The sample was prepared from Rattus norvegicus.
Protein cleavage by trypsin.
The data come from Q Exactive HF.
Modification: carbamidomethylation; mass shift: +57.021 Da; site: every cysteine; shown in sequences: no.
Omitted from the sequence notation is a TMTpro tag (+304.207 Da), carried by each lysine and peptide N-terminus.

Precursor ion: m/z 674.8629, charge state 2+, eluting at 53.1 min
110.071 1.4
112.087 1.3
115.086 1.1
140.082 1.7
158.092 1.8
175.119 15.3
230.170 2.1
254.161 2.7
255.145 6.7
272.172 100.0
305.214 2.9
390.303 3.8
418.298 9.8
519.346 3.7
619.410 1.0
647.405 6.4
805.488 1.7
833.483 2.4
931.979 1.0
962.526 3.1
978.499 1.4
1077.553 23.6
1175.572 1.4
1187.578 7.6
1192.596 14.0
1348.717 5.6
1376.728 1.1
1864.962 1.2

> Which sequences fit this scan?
{"ITQWEDPR": "99%"}

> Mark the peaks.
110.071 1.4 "?"
112.087 1.3 "imm(R-NH3)"
115.086 1.1 "?"
140.082 1.7 "?"
158.092 1.8 "y1-NH3"
175.119 15.3 "y1"
230.170 2.1 "?"
254.161 2.7 "y2-H2O"
255.145 6.7 "y2-NH3"
272.172 100.0 "y2"
305.214 2.9 "cleaved tag"
390.303 3.8 "a1"
418.298 9.8 "b1"
519.346 3.7 "b2"
619.410 1.0 "a3"
647.405 6.4 "b3"
805.488 1.7 "a4"
833.483 2.4 "b4"
931.979 1.0 "?"
962.526 3.1 "b5"
978.499 1.4 "?"
1077.553 23.6 "b6"
1175.572 1.4 "?"
1187.578 7.6 "?"
1192.596 14.0 "?"
1348.717 5.6 "prec"
1376.728 1.1 "?"
1864.962 1.2 "?"

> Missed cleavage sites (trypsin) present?
No missed sites.